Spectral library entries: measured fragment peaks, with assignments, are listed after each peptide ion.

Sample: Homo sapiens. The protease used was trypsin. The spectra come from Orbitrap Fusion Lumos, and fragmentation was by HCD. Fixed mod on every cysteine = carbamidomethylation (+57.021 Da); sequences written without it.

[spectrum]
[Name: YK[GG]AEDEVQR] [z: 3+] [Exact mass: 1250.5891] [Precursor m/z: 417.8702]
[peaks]
115.050,5
129.065,2
129.102,16
130.050,5
135.237,2
136.065,4
136.075,43 immonium Y
141.102,8
147.112,4
152.091,3 y2^2+
158.092,5 y1-NH3
173.091,6 int(AE-CO)
175.118,42 y1
178.212,19
178.231,6
181.801,3
183.112,8
201.086,8 int(AE)
201.626,4 y3^2+
214.119,5
217.082,4 int(ED-CO)
226.514,3
228.134,5 int(VQ)
243.141,4
245.077,7 int(ED)
253.129,4
261.141,3
267.156,5
269.123,6
271.140,25
285.167,5 y2-H2O
286.151,34 y2-NH3
288.204,7
297.158,3
303.177,100 y2
313.166,3
314.182,5 int(K[GG]A)
342.175,4
402.246,72 y3
406.208,13 b2
443.222,8 int(K[GG]AE)
471.224,5
477.244,10 b3
507.260,4
513.278,27 y4-H2O
531.289,22 y4
588.282,4 b4-H2O
606.292,7 b4
607.283,4
628.300,4 y5-H2O
646.314,24 y5
648.316,4
676.325,4
703.305,4 b5-H2O
721.316,16 b5
757.348,7 y6-H2O
775.352,10 y6
832.343,6 b6-H2O
846.393,12 y7
850.356,14 b6
1060.091,4
How sure: 95%

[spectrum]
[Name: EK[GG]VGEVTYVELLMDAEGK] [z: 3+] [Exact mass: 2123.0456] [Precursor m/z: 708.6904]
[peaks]
174.965,7
178.212,100
178.231,16
179.862,7
194.949,7
204.134,16 y2
216.596,8
217.136,10
229.118,8 int(EV)
229.186,9
299.836,8
315.166,11 y3-H2O
404.213,11 y4
488.253,11
519.244,15 y5
602.753,9
650.280,52 y6
763.367,46 y7
839.429,19 b7-H2O
857.440,18 b7
876.448,21 y8
877.464,11
1005.491,41 y9
1020.507,22 b8
1104.556,14 y10
1249.620,18 y11-H2O
1436.752,11
1995.631,11
How sure: 99%